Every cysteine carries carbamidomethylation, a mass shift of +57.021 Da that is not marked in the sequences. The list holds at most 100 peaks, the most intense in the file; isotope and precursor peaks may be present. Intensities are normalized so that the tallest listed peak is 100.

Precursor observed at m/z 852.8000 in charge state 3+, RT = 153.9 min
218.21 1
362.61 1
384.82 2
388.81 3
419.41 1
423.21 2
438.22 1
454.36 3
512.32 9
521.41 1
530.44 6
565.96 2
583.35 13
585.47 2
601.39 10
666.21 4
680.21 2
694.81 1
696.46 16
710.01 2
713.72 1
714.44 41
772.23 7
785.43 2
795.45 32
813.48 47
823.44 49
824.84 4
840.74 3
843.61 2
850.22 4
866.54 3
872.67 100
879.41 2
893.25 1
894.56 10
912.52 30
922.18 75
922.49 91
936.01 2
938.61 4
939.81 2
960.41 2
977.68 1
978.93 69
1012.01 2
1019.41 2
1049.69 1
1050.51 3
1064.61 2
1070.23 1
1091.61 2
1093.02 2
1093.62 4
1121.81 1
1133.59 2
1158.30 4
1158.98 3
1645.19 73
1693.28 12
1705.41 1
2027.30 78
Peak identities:
  512.32 y4
  583.35 y5 +A
  977.68 y9
  823.44 y16^2
  872.67 y17^2 +V
  922.49 y18^2 +V
  978.93 y19^2 +L
  2027.30 y20 +A
  1093.02 y22^2 +SA
  772.23 y23^3 +E
  530.44 b5
  601.39 b6 +A
  714.44 b7 +L
  813.48 b8 +V
  912.52 b9 +V
  696.46 b7-H2O
  795.45 b8-H2O
  894.56 b9-H2O
Best match: EIESAALVVPEVAEAAVVPVAHDIK (0.99)
Elemental formula: C115H190N28O37; Calculated monoisotopic mass: 2555.3847 Da; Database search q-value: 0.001; Taxon: Desulfonema magnum; Order taken from the database: E1-I2, S4-A5, P10-A16, V17-V20, H22-K25

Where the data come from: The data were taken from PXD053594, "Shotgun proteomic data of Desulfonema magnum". The sample was obtained from Desulfonema magnum str. Montpellier. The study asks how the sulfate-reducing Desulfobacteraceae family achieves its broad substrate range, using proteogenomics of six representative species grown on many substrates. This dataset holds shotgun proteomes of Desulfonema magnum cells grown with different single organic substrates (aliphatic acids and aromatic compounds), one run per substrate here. Experimental condition: material: cells; medium: succinate; extract: whole-cell lysate, in-solution tryptic digest (shotgun). The protein sample was treated with trypsin for digestion. Spectra from Bruker Daltonics amaZon series. MS2 resolution: low (0.5 m/z tolerance).